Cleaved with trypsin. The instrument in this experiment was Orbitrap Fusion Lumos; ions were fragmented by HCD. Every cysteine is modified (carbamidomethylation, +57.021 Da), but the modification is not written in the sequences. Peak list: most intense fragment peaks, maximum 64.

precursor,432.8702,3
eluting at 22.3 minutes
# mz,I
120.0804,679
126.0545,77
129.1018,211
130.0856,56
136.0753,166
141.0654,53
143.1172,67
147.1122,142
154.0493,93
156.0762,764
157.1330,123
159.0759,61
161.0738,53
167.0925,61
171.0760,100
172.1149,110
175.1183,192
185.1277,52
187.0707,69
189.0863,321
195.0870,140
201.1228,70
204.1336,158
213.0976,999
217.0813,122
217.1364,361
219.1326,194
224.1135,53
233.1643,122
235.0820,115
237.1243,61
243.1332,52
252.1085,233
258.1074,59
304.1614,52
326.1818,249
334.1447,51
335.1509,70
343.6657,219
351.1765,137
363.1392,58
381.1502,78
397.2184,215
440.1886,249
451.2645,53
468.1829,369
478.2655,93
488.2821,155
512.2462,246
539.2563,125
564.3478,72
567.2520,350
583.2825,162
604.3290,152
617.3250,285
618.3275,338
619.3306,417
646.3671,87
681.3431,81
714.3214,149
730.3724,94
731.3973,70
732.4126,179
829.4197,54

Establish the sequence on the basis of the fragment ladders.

For the precursor at m/z 432.8702 in charge state 3+, the neutral mass is 1295.589 Da.

y-ion series, C-terminus onward, starting at 19.018 (water plus a proton):
y1 156.0762: +137.0584 = H
y2 213.0976: +57.0214 = G
y3 326.1818: +113.0842 = L/I
y4 397.2184: +71.0366 = A
y5 512.2462: +115.0278 = D
y6 583.2825: +71.0363 = A
y8 829.4197: +246.1372 = a gap (could be F + V, in either order)
Intact peptide (MH+) less the final y ion: 467.18 = a stretch of undetermined residues

Beginning at a proton (1.007), read the b ions from the N-terminus:
b2 217.0813: +216.0740 = a gap (could be D + T, or E + S, in either order)
b4 468.1829: +251.1016 = a gap (could be H + N, in either order)
b5 567.2520: +99.0691 = V
b6 714.3214: +147.0694 = F

Reading, N- to C-terminus: <gap 216.0740><gap 251.1016>VFADALGH (unresolved stretches are given as masses). L stands for leucine or isoleucine, which have the same mass.

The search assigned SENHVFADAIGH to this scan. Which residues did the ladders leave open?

- SE: calculated 216.075, observed 216.0740
- NH: calculated 251.102, observed 251.1016
Total: 1295.589 Da calculated, 1295.589 Da from the precursor.

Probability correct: 0.99
Fragment ions:
213.0976,y2
156.0762,y1
120.0804,imm F
468.1829,b4
567.2520,b5
189.0863,a2
440.1886,a4
326.1818,y3
512.2462,y5
252.1085,internal-NH
397.2184,y4
583.2825,y6
714.3214,b6
195.0870,y2-18
351.1765,internal-NHV
539.2563,a5
157.1330,internal-AI-28
217.0813,b2
381.1502,internal-ENH
187.0707,internal-AD
159.0759,internal-AD-28
258.1074,internal-ADA
363.1392,internal-ENH-18
829.4197,y8
224.1135,internal-NH-28
185.1277,internal-AI